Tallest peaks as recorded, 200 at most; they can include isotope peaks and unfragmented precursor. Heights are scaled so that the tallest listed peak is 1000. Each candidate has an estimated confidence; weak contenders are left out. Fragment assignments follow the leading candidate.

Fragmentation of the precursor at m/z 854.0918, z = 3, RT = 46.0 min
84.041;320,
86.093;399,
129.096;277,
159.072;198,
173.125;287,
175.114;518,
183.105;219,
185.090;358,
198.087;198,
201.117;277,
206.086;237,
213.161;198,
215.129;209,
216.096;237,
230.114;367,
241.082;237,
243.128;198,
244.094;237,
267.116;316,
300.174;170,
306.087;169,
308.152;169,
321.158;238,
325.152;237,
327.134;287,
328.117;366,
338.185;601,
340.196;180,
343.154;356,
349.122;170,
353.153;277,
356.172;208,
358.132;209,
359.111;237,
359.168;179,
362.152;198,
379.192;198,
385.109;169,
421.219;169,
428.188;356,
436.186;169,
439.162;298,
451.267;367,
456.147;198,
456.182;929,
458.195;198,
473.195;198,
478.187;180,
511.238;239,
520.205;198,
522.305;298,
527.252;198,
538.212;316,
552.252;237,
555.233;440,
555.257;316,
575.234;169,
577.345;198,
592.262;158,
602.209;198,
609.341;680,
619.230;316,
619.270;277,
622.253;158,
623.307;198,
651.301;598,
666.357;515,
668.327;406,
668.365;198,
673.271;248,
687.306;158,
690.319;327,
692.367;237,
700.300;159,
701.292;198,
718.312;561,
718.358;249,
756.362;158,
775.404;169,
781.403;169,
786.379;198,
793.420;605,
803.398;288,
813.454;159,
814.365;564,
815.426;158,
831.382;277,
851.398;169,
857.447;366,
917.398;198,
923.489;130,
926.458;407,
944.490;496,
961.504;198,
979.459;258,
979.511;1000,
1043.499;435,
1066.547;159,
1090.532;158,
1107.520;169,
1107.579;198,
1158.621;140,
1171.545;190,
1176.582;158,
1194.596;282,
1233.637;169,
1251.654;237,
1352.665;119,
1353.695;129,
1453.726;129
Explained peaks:
m/z 175.114: y1+ +R
m/z 338.185: y2+ +Y
m/z 451.267: y3+ +L
m/z 522.305: y4+ +A
m/z 609.341: y5+ +S
m/z 756.362: y6+ +M(ox)
m/z 857.447: y7+ +T
m/z 1043.499: y9+ +GE
m/z 1171.545: y10+ +Q
m/z 619.230: b5+
m/z 718.312: b6+ +V
m/z 831.382: b7+ +L
m/z 944.490: b8+ +I
m/z 321.158: y2-NH3+
m/z 793.420: y7-CH4SO+
m/z 1194.596: y11-CH4SO+
m/z 1352.665: y13-CH4SO+
m/z 358.132: b3-H2O+
m/z 602.209: b5-NH3+
m/z 700.300: b6-H2O+
m/z 701.292: b6-NH3+
m/z 814.365: b7-NH3+
m/z 926.458: b8-H2O+
m/z 690.319: a6+
m/z 803.398: a7+
m/z 327.134: PDN internal
m/z 456.182: PDNE internal
m/z 458.195: DNEV internal
m/z 668.327: PDNEVL internal
Possible sequences: {"YPDNEVLIVTTGSQGETM(ox)SALYR": "very high, 99%"}
Modifications: oxidation on M18; Precursor mass error: +14.6 ppm; Intensity explained: 36%; Bond coverage: 13 of 22; Organism: Helicobacter pylori; Stretches of unproven order: Y1-E5, V9-S13, G15-E16

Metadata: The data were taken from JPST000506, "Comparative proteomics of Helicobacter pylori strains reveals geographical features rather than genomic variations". Proteins were subjected to digestion with trypsin.